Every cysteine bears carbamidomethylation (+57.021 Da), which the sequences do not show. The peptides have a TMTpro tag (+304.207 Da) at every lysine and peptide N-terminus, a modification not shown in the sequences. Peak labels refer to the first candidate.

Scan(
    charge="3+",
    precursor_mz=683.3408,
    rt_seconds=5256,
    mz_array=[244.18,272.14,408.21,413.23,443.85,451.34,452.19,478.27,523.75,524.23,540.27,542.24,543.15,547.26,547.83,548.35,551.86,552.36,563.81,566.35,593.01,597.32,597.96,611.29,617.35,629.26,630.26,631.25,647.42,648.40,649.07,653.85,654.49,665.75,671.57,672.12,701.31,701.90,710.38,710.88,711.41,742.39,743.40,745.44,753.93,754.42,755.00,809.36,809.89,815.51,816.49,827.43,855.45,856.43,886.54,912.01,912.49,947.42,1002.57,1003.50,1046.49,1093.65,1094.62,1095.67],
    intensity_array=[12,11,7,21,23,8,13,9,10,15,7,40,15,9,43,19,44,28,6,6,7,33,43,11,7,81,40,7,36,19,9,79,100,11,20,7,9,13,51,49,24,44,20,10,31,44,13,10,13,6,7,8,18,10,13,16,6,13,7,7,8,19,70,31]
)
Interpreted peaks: 413.23: y4 | 542.24: y5 +E | 629.26: y6 +S | 742.39: y7 +L | 855.45: y8 +L | 1002.57: y9 +F | 617.35: y11^2 +AC | 647.42: b3 +DNL | 815.51: b5 +PA | 886.54: b6 +A | 1046.49: b7 +C | 597.32: b8^2 +F | 653.85: b9^2 +L | 710.38: b10^2 +L | 753.93: b11^2 +S | 524.23: y5-H2O | 611.29: y6-H2O | 543.15: y5 iso1 | 630.26: y6 iso1 | 648.40: b3 iso1 | 743.40: y7 iso1 | 856.43: y8 iso1
Proposed peptide: DNLPAACFLLSEDAAH
Assignment confidence: 99%
Elemental formula: C83[13C]7H139N21[15N]2O29S; Calculated monoisotopic mass: 2047.0005 Da; Precursor mass error: +0.0 ppm; Bond coverage: 9 of 15; Protein: Short-chain dehydrogenase/reductase SDR (KY5_0701, A0A291Q1X7); Species: Streptomyces formicae; Precursor neutral mass: 2047.001 Da; Peptide ends: one end was not made by the enzyme; Stretches of unproven order: D1-L3, P4-A5, D13-H16

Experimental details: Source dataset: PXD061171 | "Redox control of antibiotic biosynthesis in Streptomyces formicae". Taxon: Streptomyces formicae. The sample: material: whole-cell biomass; medium: SFM agar; time: 5 days growth. Proteolytic enzyme: trypsin. The measurements used Orbitrap Eclipse as the mass spectrometer and CID for fragmentation. Fragments were measured at unit resolution, so match them within 0.5 m/z.